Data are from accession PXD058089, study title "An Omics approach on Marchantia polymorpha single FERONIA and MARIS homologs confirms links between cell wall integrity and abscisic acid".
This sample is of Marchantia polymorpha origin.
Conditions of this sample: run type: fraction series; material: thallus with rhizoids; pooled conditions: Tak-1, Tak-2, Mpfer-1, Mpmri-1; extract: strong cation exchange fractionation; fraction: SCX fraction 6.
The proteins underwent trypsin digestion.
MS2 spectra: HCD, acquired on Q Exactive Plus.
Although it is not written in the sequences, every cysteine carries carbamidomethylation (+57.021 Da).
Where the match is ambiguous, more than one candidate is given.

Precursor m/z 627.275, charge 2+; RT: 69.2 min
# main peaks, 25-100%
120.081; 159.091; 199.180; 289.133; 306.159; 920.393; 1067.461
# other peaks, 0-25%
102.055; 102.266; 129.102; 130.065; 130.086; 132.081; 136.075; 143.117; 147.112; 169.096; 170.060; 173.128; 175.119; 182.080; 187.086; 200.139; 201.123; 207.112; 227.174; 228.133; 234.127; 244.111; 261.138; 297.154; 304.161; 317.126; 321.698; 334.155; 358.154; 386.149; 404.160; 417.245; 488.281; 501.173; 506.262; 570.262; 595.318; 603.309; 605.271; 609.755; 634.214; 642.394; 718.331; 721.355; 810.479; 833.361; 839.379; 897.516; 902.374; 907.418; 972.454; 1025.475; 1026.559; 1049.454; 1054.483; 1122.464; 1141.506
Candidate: WFSDDDALER
Assignment confidence: 99%
Modified residues: none | Chemical formula: C55H76N14O20 | Theoretical neutral mass: 1252.5360 Da | Matched intensity: 47% | Bond coverage: 9 of 9 | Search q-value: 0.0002 | Source protein: Zeaxanthin epoxidase, chloroplastic (AXG93_2381s1240, A0A176VND1) | Residues: 554-563 | Taxon: Marchantia polymorpha | Measured neutral mass: 1252.535 Da | Residues whose order the peaks leave open: none
Matched peaks:
m/z 102.055: immonium E
m/z 120.081: immonium F
m/z 159.091: immonium W
m/z 175.119: y1
m/z 304.161: y2
m/z 306.159: a2
m/z 334.155: b2
m/z 417.245: y3
m/z 488.281: y4
m/z 603.309: y5
m/z 718.331: y6
m/z 833.361: y7
m/z 920.393: y8
m/z 1049.454: y9-H2O
m/z 1067.461: y9
Looks chimeric with: LSFGESQMLDK, charge 2, m/z 627.81; its peaks: y1 147.112, b2 201.123, y4 506.262, y6 721.355, y8 907.418, y9 1054.483